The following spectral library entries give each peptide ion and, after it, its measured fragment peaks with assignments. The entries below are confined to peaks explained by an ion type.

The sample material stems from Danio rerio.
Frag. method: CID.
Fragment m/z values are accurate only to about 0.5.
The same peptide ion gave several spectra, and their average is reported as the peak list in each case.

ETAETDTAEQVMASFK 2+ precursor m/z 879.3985
#1 381.20 ... 860 = y3
#2 452.20 ... 827 = y4
#3 514.20 ... 409 = b5-H2O
#4 583.40 ... 998 = y5
#5 584.40 ... 469 = y5 iso1
#6 682.40 ... 656 = y6
#7 801.40 ... 453 = b8-H2O
#8 810.40 ... 658 = y7
#9 819.40 ... 428 = b8
#10 870.40 ... 999 = precursor-H2O++
#11 930.40 ... 377 = b9-H2O
#12 939.40 ... 942 = y8
#13 940.60 ... 615 = y8 iso1
#14 1010.40 ... 583 = y9
#15 1011.60 ... 438 = y9 iso1
#16 1111.60 ... 653 = y10
#17 1112.60 ... 462 = y10 iso1
#18 1175.60 ... 388 = b11
#19 1226.60 ... 547 = y11
#20 1227.60 ... 418 = y11 iso1
#21 1288.60 ... 456 = b12-H2O
#22 1289.60 ... 379 = b12-H2O iso1
#23 1306.60 ... 451 = b12
#24 1327.80 ... 547 = y12
#25 1328.80 ... 434 = y12 iso1
#26 1359.60 ... 416 = b13-H2O
#27 1377.60 ... 420 = b13
Reliability: 99%

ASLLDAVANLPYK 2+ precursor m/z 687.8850
#1 407.20 ... 999 = y3
#2 408.20 ... 286 = y3 iso1
#3 520.40 ... 514 = y4
#4 521.40 ... 122 = y4 iso1
#5 571.40 ... 112 = b6
#6 634.40 ... 350 = y5
#7 652.40 ... 204 = b7-H2O or y12++
#8 670.40 ... 278 = b7
#9 671.40 ... 148 = b7 iso1
#10 678.80 ... 151 = precursor-H2O++
#11 705.40 ... 603 = y6
#12 706.40 ... 254 = y6 iso1
#13 741.40 ... 189 = b8
#14 804.60 ... 192 = y7
#15 855.40 ... 197 = b9
#16 856.40 ... 131 = b9 iso1
#17 875.60 ... 129 = y8
#18 950.60 ... 132 = b10-H2O
#19 951.60 ... 286 = b10-NH3
#20 952.60 ... 161 = b10-NH3 iso1
#21 968.60 ... 776 = b10
#22 969.60 ... 449 = b10 iso1
#23 990.60 ... 254 = y9
Reliability: 99%

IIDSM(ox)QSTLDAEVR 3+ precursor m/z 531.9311
#1 274.20 ... 121 = y2
#2 351.80 ... 139 = y6++
#3 403.20 ... 153 = y3
#4 474.40 ... 210 = y4
#5 494.20 ... 386 = b9-H2O++
#6 503.20 ... 284 = b9++
#7 526.00 ... 999 = precursor-H2O+++
#8 560.80 ... 143 = b10++
#9 589.40 ... 686 = y5
#10 660.80 ... 148 = b12++
#11 684.80 ... 102 = y12++
#12 702.40 ... 234 = y6
#13 703.40 ... 117 = y6 iso1
#14 704.40 ... 138 = b6
#15 710.40 ... 156 = b13++
#16 892.40 ... 138 = b8
Reliability: 99%

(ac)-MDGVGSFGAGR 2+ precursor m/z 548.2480
#1 303.20 ... 137 = y3
#2 346.20 ... 139 = b3
#3 360.20 ... 399 = y4
#4 445.20 ... 582 = b4
#5 446.20 ... 107 = b4 iso1
#6 452.80 ... 54 = y10-H2O++
#7 461.80 ... 172 = y10++
#8 502.20 ... 57 = b5
#9 507.40 ... 196 = y5
#10 508.40 ... 69 = y5 iso1
#11 539.20 ... 527 = precursor-H2O++
#12 589.40 ... 85 = b6
#13 594.20 ... 143 = y6
#14 633.40 ... 77 = y7-H2O
#15 651.40 ... 999 = y7
#16 652.40 ... 302 = y7 iso1
#17 736.40 ... 99 = b7
#18 793.40 ... 163 = b8
#19 794.40 ... 64 = b8 iso1
#20 864.40 ... 178 = b9
#21 865.40 ... 100 = b9 iso1
#22 921.40 ... 70 = b10
Reliability: 99%